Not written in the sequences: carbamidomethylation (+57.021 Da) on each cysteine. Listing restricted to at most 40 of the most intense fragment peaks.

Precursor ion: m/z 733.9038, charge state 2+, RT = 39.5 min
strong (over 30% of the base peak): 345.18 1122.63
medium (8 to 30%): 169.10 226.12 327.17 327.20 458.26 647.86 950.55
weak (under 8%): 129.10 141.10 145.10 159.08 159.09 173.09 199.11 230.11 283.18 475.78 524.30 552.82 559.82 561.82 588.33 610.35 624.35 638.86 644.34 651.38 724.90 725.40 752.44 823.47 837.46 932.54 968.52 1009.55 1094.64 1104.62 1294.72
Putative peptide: ATPTKPQVWLPAGT (90%)
Molecular formula: C68H107N17O19; Monoisotopic mass: 1465.7929 Da; Precursor error: +0.1 ppm; Share of listed intensity explained: 84%; Precursor neutral mass: 1465.793 Da; Order not shown by the fragments: A1-T2, P3-K5, P6-V8, A12-T14
Labelled peaks: {"y4": 345.18, "y5": 458.26, "y6": 644.34, "y9": 968.52, "y12": 1294.72, "y12 2+": 647.86, "b2": 173.09, "b8": 823.47, "b9": 1009.55, "b10": 1122.63, "b10 2+": 561.82, "b11 2+": 610.35, "y2-H2O": 159.08, "y3-H2O": 230.11, "y4-H2O": 327.17, "y12-H2O 2+": 638.86, "b10-H2O": 1104.62, "b10-H2O 2+": 552.82, "a2": 145.10, "a10": 1094.64, "precursor-H2O 2+": 724.90, "internal-PA-CO": 141.10, "internal-PA": 169.10, "internal-TP": 199.11, "internal-PQ": 226.12, "internal-PTK": 327.20, "internal-PQVWL": 624.35, "internal-PTKPQV": 651.38, "immonium W": 159.09, "precursor-H2O 2+ isotope": 725.40}

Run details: Conditions of this sample: run type: standard. MS/MS fragmentation: HCD. Source: synthetic peptides.